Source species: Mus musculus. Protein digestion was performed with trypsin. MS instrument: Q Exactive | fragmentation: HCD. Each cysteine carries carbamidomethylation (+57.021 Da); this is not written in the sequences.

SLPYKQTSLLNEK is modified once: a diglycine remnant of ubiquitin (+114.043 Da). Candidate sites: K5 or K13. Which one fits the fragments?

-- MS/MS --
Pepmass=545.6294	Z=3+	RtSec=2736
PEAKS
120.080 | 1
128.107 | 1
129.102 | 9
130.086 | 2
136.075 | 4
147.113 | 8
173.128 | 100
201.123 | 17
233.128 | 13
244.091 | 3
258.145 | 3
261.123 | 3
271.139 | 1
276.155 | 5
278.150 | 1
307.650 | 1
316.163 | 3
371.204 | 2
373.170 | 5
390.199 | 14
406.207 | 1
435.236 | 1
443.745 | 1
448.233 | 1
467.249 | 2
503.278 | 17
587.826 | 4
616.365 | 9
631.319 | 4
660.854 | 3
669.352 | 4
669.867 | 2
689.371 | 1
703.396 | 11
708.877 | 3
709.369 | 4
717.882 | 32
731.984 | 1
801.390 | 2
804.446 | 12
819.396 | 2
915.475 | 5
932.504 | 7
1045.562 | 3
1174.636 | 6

The peptide is SLPYK[+114.0429]QTSLLNEK, with the modification on K5. What is seen for y4 at 503.278, y6 at 703.396 and y7 at 804.446 fits K5 and does not fit K13.

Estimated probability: 0.99
Fragment ions:
- y1-H2O, 129.10
- y1-NH3, 130.09
- imm Y, 136.08
- y1, 147.11
- a2, 173.13
- b2, 201.12
- internal PY-CO, 233.13
- internal NE, 244.09
- y2-H2O, 258.15
- internal PY, 261.12
- y2, 276.16
- internal K[+114.0429]Q, 371.20
- y3-NH3, 373.17
- y3, 390.20
- internal YK[+114.0429], 406.21
- y4, 503.28
- y9^2+, 587.83
- y5, 616.37
- internal PYK[+114.0429]Q, 631.32
- y10^2+, 669.35
- y6, 703.40
- y11-H2O^2+, 708.88
- y11-NH3^2+, 709.37
- y11^2+, 717.88
- y7, 804.45
- internal PYK[+114.0429]QTS, 819.40
- y8, 932.50
- y9, 1174.64